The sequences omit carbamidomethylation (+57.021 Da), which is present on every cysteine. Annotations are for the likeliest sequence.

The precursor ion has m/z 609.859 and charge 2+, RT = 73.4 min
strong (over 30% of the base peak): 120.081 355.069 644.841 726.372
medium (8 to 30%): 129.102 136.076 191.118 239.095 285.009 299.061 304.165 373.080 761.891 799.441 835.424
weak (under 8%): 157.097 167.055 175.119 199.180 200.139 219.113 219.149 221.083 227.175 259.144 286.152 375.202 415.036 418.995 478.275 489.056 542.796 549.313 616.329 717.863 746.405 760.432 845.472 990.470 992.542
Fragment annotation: {"y7": 746.405, "y8": 845.472, "y9": 992.542, "b2": 227.175, "y1-H2O": 129.102, "a2": 199.180, "imm(F)": 120.081}
Top candidate: LIFVSVNTPTK
Reliability: 65%
Competing matches: -
Neutral mass: 1217.703 Da

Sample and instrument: Sampled organism(s): Phaffia rhodozyma. Experimental condition: strain: CBS 6938; genotype: wild type; material: cells; time: 12 h culture; extract: K-ε-GG ubiquitin remnant peptide enrichment. Peptides were produced with trypsin as the protease. Instrument = Q Exactive HF-X; fragmentation = HCD.